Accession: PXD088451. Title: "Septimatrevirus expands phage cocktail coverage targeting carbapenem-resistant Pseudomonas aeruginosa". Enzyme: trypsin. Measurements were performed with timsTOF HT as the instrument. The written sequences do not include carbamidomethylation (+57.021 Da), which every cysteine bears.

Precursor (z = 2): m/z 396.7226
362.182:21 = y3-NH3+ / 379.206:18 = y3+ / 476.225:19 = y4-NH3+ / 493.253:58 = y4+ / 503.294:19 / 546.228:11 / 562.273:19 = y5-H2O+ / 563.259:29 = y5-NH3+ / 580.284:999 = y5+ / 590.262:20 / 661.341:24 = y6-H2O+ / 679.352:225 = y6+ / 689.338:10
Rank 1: LVSNFGR
Est. probability: 99%
Modified residues: none; Molecular formula: C35H57N11O10; Share of listed intensity explained: 96%; Cleavages seen: 4 of 6; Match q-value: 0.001